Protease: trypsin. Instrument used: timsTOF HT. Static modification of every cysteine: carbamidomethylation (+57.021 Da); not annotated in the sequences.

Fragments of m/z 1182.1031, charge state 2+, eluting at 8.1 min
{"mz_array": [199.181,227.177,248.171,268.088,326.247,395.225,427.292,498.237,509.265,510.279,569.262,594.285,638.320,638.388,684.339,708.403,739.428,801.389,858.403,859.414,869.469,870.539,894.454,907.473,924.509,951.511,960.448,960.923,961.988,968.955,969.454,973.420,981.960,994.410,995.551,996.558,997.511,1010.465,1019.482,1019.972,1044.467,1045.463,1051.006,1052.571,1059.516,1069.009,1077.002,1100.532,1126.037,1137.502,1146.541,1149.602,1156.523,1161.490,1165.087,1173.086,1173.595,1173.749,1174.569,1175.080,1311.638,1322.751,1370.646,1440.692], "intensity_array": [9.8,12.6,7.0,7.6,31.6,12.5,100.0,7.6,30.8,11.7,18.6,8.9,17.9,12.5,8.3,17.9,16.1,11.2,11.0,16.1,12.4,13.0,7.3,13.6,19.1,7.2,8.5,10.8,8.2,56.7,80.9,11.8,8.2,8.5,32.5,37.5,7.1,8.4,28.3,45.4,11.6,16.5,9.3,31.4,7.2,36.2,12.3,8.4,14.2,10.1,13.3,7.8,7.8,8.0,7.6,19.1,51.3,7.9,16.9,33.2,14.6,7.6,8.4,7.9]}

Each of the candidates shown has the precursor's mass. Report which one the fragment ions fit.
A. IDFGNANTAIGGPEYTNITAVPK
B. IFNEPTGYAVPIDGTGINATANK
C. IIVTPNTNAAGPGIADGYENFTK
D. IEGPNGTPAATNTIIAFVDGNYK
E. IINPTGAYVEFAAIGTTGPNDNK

The answer is C.

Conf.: 0.99
Peak annotations: 199.181 -> a2; 227.177 -> b2; 326.247 -> b3; 395.225 -> y3; 427.292 -> b4; 509.265 -> y4; 638.320 -> y5; 638.388 -> b6; 739.428 -> b7; 801.389 -> y6; 858.403 -> y7; 907.473 -> b9-NH3; 924.509 -> b9; 960.448 -> y19-NH3++; 968.955 -> y19++; 969.454 -> y19++ isotope; 973.420 -> y8; 995.551 -> b10; 996.558 -> b10 isotope; 1010.465 -> y20-H2O++; 1019.482 -> y20++; 1044.467 -> y9; 1052.571 -> b11; 1069.009 -> y21++; 1173.086 -> precursor-H2O++; 1173.595 -> precursor-NH3++; 1311.638 -> y12